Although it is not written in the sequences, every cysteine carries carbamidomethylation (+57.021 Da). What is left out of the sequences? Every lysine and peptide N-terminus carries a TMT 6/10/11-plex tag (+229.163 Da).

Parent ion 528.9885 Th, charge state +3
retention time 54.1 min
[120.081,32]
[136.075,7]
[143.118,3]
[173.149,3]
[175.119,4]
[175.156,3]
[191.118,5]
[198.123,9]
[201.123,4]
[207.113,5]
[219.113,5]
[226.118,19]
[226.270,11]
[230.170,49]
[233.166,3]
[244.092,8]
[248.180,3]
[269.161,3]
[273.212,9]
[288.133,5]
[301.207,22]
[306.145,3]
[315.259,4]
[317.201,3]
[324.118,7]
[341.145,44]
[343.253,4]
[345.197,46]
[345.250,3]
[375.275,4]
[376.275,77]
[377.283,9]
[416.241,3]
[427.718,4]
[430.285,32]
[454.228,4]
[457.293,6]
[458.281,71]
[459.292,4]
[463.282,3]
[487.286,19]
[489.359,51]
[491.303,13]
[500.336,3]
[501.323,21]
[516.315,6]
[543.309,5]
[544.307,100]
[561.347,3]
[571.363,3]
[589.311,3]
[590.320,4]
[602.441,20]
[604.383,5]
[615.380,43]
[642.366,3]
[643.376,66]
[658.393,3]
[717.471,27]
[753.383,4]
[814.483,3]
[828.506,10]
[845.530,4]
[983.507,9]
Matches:
1. AWGVPQDLIK, 0.99
Modified residues: only the fixed ones | Chemical formula: C69[13C]8H123N15[15N]2O18 | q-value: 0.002 | Measured neutral mass: 1583.944 Da | Order taken from the database: none
Annotation:
| m/z | ion |
|---|---|
| 376.275 | y(1) |
| 489.359 | y(2) |
| 602.441 | y(3) |
| 717.471 | y(4) |
| 845.530 | y(5) |
| 301.207 | b(1) |
| 487.286 | b(2) |
| 544.307 | b(3) |
| 643.376 | b(4) |
| 983.507 | b(7) |
| 828.506 | y(5)-NH3 |
| 463.282 | y(6)-NH3++ |
| 273.212 | a(1) |
| 459.292 | a(2) |
| 516.315 | a(3) |
| 615.380 | a(4) |
| 198.123 | PQ-CO internal |
| 226.118 | PQ internal |
| 244.092 | QD internal |
| 341.145 | PQD internal |
| 454.228 | PQDL internal |
| 230.170 | whole tag |

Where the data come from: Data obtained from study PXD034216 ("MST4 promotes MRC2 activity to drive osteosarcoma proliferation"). The analysed material came from Homo sapiens. Protease: trypsin. These are HCD spectra acquired on Orbitrap Fusion.